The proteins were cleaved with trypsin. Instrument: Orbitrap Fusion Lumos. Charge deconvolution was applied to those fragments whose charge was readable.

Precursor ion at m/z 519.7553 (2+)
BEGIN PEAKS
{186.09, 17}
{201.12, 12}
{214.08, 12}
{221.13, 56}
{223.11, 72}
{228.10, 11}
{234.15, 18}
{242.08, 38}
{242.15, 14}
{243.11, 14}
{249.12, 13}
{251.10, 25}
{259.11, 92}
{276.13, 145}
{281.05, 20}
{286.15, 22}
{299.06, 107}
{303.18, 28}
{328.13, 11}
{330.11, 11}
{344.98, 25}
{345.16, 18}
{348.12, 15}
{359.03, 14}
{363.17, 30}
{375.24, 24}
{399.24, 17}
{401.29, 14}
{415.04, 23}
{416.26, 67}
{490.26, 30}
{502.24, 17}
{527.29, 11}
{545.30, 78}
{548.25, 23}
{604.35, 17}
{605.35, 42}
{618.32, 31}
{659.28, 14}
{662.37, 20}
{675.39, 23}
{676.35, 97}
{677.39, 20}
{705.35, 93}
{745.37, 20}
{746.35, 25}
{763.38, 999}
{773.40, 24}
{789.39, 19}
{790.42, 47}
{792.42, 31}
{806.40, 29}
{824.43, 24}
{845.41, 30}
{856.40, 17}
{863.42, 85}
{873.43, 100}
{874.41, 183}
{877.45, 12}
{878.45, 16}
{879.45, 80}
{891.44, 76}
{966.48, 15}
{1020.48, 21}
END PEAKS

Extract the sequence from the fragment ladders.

Precursor: m/z 519.7553; charge: 2+; neutral mass: 1037.496 Da.

We read the y series from the C-terminus, starting from water plus a proton (19.018):
y2 303.18: +284.16 = possibly Q + R (order not shown)
y3 416.26: +113.08 = L/I
y4 545.30: +129.04 = E
y5 676.35: +131.05 = M
y6 763.38: +87.03 = S
y7 891.44: +128.06 = Q
Between the last y ion and the whole peptide (MH+): 147.06 = F

b ladder from the N-terminus, baseline proton = 1.007:
b2 276.13: +275.12 = possibly F + Q, or K + M(+15.99) (order not shown)
b3 363.17: +87.04 = S

Partial sequence: FQSMEL{284.16}. L is written for L/I.

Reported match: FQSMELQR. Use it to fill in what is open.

284.16 = QR (calculated 284.160)
The whole peptide comes to 1037.496 Da, against 1037.496 measured.

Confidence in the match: 99%
Assignments: y(2) +QR at 303.18 | y(3) +L at 416.26 | y(4) +E at 545.30 | y(5) +M at 676.35 | y(6) +S at 763.38 | y(7) +Q at 891.44 | b(2) +FQ at 276.13 | b(3) +S at 363.17 | y(2)-17 at 286.15 | y(3)-17 at 399.24 | y(4)-18 at 527.29 | y(6)-18 at 745.37 | y(6)-17 at 746.35 | y(7)-18 at 873.43 | y(7)-17 at 874.41 | b(2)-17 at 259.11 | b(3)-18 at 345.16 | internal LQ at 242.15 | internal SME-18 at 330.11 | internal SME at 348.12